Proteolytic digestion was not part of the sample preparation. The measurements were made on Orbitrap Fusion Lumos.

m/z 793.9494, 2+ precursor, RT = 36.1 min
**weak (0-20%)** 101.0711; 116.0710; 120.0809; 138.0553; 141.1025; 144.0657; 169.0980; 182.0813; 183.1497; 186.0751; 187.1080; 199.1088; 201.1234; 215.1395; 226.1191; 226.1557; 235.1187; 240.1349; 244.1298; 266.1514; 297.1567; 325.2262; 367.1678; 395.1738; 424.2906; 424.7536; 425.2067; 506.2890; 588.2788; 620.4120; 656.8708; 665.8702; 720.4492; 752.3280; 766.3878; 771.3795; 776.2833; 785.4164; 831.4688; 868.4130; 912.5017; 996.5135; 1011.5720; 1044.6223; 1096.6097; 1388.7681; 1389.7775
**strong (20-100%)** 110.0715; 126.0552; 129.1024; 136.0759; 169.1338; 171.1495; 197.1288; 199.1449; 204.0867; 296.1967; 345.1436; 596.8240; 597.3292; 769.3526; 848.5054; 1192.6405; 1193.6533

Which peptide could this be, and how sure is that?
- VVPVPVKVPAQQYY (confidence 99%)

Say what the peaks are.
immonium Q 101.0711; immonium Y 136.0759; a2 171.1495; y1 182.0813; b2 199.1449; b3 296.1967; int(PAQ) 297.1567; int(PVK) 325.2262; y2 345.1436; int(VPVK) 424.2906; int(PAQQY) 588.2788; y10++ 596.8240; y10++ isotope 597.3292; int(PVPVKV) 620.4120; y6-NH3 752.3280; y6 769.3526; y7 868.4130; y8 996.5135; y10 1192.6405; y10 isotope 1193.6533; y12 1388.7681; y12 isotope 1389.7775

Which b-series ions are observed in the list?
b2 and b3.